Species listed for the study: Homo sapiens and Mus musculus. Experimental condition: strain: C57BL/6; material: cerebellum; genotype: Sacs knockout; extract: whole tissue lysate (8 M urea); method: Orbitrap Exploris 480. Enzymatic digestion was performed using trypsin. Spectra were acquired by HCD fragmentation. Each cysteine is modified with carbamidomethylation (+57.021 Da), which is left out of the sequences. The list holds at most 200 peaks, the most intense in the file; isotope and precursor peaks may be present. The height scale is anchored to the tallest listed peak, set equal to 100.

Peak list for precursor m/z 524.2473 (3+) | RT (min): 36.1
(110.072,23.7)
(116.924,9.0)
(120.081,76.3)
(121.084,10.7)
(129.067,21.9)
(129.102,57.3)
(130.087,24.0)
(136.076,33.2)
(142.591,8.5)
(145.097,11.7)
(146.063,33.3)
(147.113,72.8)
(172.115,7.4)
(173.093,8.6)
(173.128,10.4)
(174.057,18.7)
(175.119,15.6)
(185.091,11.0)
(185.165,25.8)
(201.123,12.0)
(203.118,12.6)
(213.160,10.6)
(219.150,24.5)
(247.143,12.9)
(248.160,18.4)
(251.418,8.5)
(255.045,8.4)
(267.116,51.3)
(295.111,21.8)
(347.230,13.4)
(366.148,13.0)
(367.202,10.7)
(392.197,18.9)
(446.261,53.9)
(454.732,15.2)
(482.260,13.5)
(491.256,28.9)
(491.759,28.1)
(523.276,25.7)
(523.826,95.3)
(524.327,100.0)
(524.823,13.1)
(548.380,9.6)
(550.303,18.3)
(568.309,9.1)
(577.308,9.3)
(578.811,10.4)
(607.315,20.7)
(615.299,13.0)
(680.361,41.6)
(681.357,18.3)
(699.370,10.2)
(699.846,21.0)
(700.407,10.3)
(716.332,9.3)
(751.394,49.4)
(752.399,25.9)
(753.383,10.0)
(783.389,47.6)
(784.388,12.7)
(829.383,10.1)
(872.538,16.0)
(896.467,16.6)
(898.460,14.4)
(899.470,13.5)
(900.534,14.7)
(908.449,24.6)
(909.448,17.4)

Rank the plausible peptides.
[+42.0106]-MDEEKLPCELHK (95%)

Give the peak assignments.
147.113 y1
129.102 y1-H2O
783.389 y6
146.063 a1
130.087 y1-NH3
110.072 immonium H
392.197 y6²⁺
174.057 b1
896.467 y7
784.388 y6 iso1
577.308 y9²⁺
568.309 y9-H2O²⁺
142.591 y2²⁺

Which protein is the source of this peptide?
PH and SEC7 domain-containing protein 2 (Psd2, Q6P1I6, Mus musculus), residues 1 to 12.

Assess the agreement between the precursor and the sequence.
The theoretical value, m/z 524.2462, yields a relative error of +2.1 ppm.